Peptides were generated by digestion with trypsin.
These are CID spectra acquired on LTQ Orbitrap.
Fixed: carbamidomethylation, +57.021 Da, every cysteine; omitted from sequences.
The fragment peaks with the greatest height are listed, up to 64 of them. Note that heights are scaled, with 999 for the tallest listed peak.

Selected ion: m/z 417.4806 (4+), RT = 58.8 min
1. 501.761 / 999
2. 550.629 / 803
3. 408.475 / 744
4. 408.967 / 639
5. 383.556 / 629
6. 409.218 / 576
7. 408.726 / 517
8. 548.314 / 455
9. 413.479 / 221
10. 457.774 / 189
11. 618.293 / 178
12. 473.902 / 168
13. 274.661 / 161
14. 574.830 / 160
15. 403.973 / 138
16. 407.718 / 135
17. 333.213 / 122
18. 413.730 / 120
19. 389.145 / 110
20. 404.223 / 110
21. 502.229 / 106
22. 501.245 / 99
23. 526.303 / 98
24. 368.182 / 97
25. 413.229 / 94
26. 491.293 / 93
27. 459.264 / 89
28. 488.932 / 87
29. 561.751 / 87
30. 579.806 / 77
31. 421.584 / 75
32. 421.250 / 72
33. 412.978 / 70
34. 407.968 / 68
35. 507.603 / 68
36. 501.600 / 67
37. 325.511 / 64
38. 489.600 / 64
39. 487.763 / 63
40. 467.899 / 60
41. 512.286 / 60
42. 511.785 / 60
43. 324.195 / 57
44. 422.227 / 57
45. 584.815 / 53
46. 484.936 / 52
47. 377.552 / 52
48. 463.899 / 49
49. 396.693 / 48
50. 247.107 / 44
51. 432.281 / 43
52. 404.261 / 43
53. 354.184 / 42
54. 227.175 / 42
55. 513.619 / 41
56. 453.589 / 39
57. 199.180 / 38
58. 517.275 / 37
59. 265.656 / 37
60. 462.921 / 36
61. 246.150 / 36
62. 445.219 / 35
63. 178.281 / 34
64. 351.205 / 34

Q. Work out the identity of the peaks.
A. 501.76: b9-H2O++, 383.56: y11+++, 548.31: y5+, 457.77: y9++, 274.66: y5++, 574.83: y11++, 389.15: b3-NH3+, 502.23: b4-NH3+, 501.25: b4-H2O+, 526.30: y10++, 368.18: b6-H2O++, 413.23: precursor-NH3++++, 491.29: y4+, 459.26: y13+++, 579.81: b11-H2O++, 421.58: y12+++ 13C, 421.25: y12+++, 412.98: precursor-H2O++++, 507.60: b14+++, 324.20: y6++, 396.69: b7-H2O++, 404.26: y3+, 513.62: y14+++, 265.66: y5-H2O++, 246.15: y4++, 445.22: b8-H2O++, 351.21: y10+++

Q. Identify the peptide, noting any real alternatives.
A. QYNIPHGPIVGSTRK (confidence 0.99)

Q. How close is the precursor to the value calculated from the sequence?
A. Calculated m/z: 417.4810; error: -1.1 ppm.

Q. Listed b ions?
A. b14.

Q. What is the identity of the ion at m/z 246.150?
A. The ion y4++ accounts for m/z 246.150: the last 4 residues (STRK), charge 2+.

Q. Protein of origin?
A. Emerin (Emd, O08579), residues 18 to 32.